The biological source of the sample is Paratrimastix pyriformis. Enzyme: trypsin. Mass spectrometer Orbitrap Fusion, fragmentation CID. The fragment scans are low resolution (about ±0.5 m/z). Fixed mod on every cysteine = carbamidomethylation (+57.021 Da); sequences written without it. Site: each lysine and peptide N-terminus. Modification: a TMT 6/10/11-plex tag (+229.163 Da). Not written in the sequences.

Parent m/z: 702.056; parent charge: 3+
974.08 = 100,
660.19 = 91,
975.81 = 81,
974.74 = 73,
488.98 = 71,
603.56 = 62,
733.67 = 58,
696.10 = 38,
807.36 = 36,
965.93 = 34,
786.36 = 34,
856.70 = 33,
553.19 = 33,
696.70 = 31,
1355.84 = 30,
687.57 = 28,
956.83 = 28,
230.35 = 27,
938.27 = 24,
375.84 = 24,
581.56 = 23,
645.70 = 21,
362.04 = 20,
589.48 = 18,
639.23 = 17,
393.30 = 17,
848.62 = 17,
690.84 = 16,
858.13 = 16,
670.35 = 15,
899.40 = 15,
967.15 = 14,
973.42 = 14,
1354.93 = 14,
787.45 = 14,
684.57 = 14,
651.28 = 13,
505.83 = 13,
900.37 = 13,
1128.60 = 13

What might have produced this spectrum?
YKPEQTLFFTSER
Confidence in the match: confident

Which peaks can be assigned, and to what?
375.84 -> b2²⁺, 393.30 -> b1, 488.98 -> b4²⁺, 553.19 -> b5²⁺, 603.56 -> b6²⁺, 639.23 -> y5, 651.28 -> b7-H2O²⁺ or b7-NH3²⁺, 660.19 -> b7²⁺, 696.10 -> p-H2O³⁺, 733.67 -> b8²⁺, 786.36 -> y6, 787.45 -> y6+i, 807.36 -> b9²⁺, 848.62 -> b10-H2O²⁺, 856.70 -> y12²⁺, 899.40 -> y7, 965.93 -> b12²⁺, 1128.60 -> y9